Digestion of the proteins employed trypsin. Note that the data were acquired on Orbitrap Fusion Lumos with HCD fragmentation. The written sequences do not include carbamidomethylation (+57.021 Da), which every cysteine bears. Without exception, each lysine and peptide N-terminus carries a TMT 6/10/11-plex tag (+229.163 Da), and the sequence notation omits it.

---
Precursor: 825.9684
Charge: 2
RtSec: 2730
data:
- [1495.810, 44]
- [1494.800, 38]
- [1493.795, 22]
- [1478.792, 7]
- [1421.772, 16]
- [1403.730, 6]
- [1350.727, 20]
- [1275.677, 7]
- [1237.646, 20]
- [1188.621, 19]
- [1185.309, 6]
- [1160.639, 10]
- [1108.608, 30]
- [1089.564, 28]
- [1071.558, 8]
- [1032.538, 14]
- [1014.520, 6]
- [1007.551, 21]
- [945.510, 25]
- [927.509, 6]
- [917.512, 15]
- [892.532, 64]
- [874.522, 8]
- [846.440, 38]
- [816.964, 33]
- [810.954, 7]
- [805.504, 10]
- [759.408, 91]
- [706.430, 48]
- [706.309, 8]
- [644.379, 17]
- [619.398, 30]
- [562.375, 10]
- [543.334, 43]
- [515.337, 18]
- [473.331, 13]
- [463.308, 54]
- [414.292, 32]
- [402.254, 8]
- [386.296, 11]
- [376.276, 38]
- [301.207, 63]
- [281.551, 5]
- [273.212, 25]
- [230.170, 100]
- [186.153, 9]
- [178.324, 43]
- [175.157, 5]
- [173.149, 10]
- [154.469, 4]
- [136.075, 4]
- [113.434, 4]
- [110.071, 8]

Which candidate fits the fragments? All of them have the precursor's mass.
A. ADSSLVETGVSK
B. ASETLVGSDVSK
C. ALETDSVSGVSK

Option: C; peptide: ALETDSVSGVSK. Number of matched b and y ions: 10 for A, 8 for B and 22 for C.

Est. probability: 99%
Fragment annotation: intact tag 230.170, a1 273.212, b1 301.207, y1 376.276, a2 386.296, b2 414.292, y2 463.308, a3 515.337, b3 543.334, y3 562.375, y4 619.398, b4 644.379, y5 706.430, b5 759.408, y6 805.504, parent-H2O^2+ 816.964, b6 846.440, y7-H2O 874.522, y7 892.532, a7 917.512, b7-H2O 927.509, b7 945.510, y8 1007.551, b8-H2O 1014.520, b8 1032.538, b9-H2O 1071.558, b9 1089.564, y9 1108.608, a10 1160.639, b10 1188.621, y10 1237.646, b11 1275.677, y11 1350.727